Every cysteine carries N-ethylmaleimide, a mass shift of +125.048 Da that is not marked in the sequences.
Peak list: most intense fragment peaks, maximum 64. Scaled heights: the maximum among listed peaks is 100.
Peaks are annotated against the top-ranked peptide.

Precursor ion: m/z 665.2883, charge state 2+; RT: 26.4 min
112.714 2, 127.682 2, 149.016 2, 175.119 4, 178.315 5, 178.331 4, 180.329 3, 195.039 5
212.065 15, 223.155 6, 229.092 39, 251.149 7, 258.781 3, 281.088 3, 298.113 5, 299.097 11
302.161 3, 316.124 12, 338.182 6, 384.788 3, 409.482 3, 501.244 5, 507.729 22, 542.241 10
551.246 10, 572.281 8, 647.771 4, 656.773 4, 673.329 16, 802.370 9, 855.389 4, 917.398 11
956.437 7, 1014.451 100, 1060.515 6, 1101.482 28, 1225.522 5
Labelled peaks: 175.119 y1 +R, 338.182 y2 +Y, 501.244 y3 +Y, 572.281 y4 +A, 673.329 y5 +T, 802.370 y6 +E, 917.398 y7 +D, 1014.451 y8 +P, 507.729 y8++, 1101.482 y9 +S, 551.246 y9++, 229.092 b2 +NN, 316.124 b3 +S, 542.241 y9-H2O++, 212.065 b2-NH3, 298.113 b3-H2O, 299.097 b3-NH3, 656.773 prec-NH3++
Best hit: NNSPDETAYYR
Reliability: almost certain
Molecular formula: C56H80N16O22 | Backbone bonds with an ion: 9 of 10 | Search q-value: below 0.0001 | Peptide ends: one end was not made by the enzyme | Order taken from the database: none

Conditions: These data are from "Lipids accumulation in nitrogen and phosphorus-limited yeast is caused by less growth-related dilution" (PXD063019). Species listed for the study: Yarrowia lipolytica and Rhodotorula toruloides. Conditions of this sample: strain: IFO0880; material: cells; method: label-free data-dependent acquisition, Orbitrap Fusion Lumos. The proteins had been digested by trypsin. Fragmentation was carried out by HCD.